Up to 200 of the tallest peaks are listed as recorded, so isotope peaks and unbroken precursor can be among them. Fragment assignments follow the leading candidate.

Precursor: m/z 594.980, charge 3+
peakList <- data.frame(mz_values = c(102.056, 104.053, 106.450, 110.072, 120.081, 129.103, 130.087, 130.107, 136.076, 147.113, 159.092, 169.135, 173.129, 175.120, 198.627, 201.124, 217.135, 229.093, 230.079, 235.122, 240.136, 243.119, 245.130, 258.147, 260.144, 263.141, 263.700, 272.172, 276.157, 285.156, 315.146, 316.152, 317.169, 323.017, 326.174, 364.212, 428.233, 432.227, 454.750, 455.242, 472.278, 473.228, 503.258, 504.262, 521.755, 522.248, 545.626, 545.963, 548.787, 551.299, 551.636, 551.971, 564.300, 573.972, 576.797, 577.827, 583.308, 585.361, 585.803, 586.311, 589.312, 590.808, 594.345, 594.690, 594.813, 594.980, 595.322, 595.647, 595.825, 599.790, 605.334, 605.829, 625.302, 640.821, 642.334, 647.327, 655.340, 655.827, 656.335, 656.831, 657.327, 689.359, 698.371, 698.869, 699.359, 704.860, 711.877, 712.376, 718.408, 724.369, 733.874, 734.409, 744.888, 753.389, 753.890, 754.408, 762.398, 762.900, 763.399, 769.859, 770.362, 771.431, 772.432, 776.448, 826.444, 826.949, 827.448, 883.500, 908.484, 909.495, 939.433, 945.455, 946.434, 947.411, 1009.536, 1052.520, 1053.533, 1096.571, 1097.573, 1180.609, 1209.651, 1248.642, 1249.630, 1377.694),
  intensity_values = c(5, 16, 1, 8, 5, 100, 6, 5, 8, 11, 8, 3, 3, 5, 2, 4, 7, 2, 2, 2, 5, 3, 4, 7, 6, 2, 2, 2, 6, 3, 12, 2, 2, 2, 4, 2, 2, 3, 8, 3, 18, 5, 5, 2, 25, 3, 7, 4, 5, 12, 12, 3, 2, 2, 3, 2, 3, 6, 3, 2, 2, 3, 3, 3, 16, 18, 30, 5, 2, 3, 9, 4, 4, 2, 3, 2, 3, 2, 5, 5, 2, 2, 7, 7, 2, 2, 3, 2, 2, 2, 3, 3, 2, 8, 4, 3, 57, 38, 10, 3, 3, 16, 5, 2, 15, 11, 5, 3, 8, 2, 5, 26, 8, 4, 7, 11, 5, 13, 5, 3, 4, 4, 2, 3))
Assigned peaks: 147.113 = y1+ +K, 276.157 = y2+ +E, 472.278 = y4+ +PV, 585.361 = y5+ +L, 771.431 = y7+ +GE, 908.484 = y8+ +H, 454.750 = y8++, 1009.536 = y9+ +T, 1096.571 = y10+ +S, 548.787 = y10++, 1209.651 = y11+ +L, 605.334 = y11++, 698.371 = y12++ +W, 762.398 = y14++ +GA, 826.444 = y15++ +K, 551.299 = y15+++, 260.144 = b2+ +MK, 317.169 = b3+ +G, 599.790 = b11++, 656.335 = b12++ +L, 704.860 = b13++ +P, 129.103 = y1-H2O+, 130.087 = y1-NH3+, 258.147 = y2-H2O+, 754.408 = y7-NH3+, 689.359 = y12-H2O++, 753.389 = y14-H2O++, 243.119 = b2-NH3+, 1052.520 = b10-NH3+, 647.327 = b12-H2O++, 589.312 = parent-NH3+++, 594.980 = parent+++, 173.129 = internal LS-CO, 201.124 = internal LS, 315.146 = internal GAW, 326.174 = internal PVE, 428.233 = internal GAWL, 102.056 = imm(E), 104.053 = imm(M), 110.072 = imm(H), 159.092 = imm(W), 130.107 = y1-H2O+ isotope, 316.152 = internal GAW isotope, 551.636 = y15+++ isotope, 551.971 = y15+++ 2nd isotope, 656.831 = b12++ isotope, 657.327 = b12++ 2nd isotope, 698.869 = y12++ isotope, 753.890 = y14-H2O++ isotope, 762.900 = y14++ isotope, 763.399 = y14++ 2nd isotope, 772.432 = y7+ isotope, 826.949 = y15++ isotope, 827.448 = y15++ 2nd isotope, 909.495 = y8+ isotope, 1097.573 = y10+ isotope
Ranked matches:
1. MKGAWLSTHGELPVEK (confidence 99%)
Mods: none | Bonds covered: 14 of 15 | Neutral mass: 1781.918 Da | Order not fixed by the main ion series: G10-E11

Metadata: This sample is of Desulfofundulus sp. TPOSR origin. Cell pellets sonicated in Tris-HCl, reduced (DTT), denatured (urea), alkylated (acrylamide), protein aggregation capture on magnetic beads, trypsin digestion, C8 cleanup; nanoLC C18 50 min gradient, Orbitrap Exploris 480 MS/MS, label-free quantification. Conditions of this sample: strain: TPOSR (DSM 110707); genome: GCF_011393055.1; material: cells; treatment: lactate (20 mM) as electron donor; time: mid-exponential phase. Proteins were proteolysed with trypsin. The mass spectrometer used was Orbitrap Exploris 480, with HCD as the fragmentation method.